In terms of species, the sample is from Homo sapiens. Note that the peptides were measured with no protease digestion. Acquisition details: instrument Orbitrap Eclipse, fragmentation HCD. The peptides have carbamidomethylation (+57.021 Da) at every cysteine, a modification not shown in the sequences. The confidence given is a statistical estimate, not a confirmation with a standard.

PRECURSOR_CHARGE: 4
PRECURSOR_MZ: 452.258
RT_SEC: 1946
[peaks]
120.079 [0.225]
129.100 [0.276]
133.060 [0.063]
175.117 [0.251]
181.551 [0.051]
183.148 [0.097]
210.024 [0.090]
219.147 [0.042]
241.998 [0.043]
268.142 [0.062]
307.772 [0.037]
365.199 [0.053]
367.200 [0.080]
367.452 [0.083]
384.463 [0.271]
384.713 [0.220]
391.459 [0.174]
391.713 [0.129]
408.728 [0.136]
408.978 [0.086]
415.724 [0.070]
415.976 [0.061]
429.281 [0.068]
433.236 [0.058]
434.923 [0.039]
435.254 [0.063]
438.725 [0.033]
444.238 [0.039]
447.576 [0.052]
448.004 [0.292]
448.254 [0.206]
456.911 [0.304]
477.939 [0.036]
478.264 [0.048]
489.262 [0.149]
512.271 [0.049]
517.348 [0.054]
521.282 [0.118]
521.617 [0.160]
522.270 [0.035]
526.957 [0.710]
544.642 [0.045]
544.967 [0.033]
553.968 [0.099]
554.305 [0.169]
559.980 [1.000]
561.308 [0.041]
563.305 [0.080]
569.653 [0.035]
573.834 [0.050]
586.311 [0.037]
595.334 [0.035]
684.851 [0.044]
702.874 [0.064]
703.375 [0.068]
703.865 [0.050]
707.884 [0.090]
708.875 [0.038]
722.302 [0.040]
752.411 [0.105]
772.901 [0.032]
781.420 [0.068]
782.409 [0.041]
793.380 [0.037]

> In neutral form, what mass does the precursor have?
With 1.00728 as the proton mass, (m/z − 1.00728) × 4 = 1805.003 Da.

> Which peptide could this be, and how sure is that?
KVFERCELARTLKR 99%

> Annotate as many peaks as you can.
  120.079 immonium F
  175.117 y(1)
  429.281 y(7)++
  434.923 y(10)+++
  448.004 prec-NH3++++
  448.254 prec-NH3++++ iso1
  477.939 y(11)+++
  517.348 y(4)
  526.957 y(12)+++
  544.642 b(13)+++
  559.980 y(13)+++
  573.834 y(9)++
  707.884 y(11)-NH3++
  752.411 b(12)++
  781.420 y(12)-NH3++